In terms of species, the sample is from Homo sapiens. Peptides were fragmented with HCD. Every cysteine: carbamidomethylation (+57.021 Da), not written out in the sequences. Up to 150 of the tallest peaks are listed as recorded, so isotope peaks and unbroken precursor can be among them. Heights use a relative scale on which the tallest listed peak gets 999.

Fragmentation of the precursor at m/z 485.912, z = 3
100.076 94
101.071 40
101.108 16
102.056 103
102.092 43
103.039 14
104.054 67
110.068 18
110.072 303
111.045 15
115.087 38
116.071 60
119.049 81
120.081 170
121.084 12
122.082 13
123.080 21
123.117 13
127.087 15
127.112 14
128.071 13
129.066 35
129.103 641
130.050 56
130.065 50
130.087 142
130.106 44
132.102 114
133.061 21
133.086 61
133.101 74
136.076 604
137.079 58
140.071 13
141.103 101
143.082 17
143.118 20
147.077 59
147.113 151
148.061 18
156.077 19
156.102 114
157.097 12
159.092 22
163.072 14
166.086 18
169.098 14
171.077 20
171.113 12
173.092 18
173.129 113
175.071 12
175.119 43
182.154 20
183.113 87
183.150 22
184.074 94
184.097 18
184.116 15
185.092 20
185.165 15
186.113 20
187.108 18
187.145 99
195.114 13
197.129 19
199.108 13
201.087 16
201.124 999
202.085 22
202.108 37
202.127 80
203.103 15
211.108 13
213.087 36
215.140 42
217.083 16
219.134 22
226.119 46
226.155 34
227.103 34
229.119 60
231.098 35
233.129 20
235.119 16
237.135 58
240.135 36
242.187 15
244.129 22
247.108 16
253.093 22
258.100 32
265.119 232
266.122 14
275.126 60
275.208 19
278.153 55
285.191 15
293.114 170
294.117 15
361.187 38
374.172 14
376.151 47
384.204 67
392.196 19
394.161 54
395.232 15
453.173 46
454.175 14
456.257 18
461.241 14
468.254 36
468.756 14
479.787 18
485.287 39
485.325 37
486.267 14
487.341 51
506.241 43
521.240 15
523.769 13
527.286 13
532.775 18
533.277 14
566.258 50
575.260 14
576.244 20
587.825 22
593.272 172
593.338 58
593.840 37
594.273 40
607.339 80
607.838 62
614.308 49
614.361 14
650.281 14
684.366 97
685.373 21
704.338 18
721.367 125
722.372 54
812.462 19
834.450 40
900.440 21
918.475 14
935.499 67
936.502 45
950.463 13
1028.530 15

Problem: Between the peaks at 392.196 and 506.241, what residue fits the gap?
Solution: Peak-to-peak difference 114.045; matches asparagine (N), residue mass 114.043.

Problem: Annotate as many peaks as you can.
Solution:
* 201.124 = a2
* 129.103 = y1-H2O
* 136.076 = immonium Y
* 593.272 = y5
* 147.113 = y1
* 130.087 = y1-NH3
* 721.367 = y6
* 102.056 = immonium E
* 202.127 = a2 M+1
* 104.054 = immonium M
* 935.499 = y8
* 229.119 = b2
* 137.079 = immonium Y M+1
* 278.153 = y2
* 394.161 = YET internal
* 722.372 = y6 M+1
* 614.308 = y10++
* 376.151 = YET-H2O internal
* 936.502 = y8 M+1
* 506.241 = y4
* 594.273 = y5 M+1
* 834.450 = y7
* 361.187 = y6++
* 468.254 = y8++
* 576.244 = y5-NH3
* 392.196 = y3
* 704.338 = y6-NH3
* 101.108 = immonium K
* 918.475 = y8-NH3
* 374.172 = b3-H2O
* 575.260 = y5-H2O
* 468.756 = y8++ M+1
* 211.108 = b2-H2O

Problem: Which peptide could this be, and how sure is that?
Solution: DIYETLKSNNMK
Conf.: firm, 99%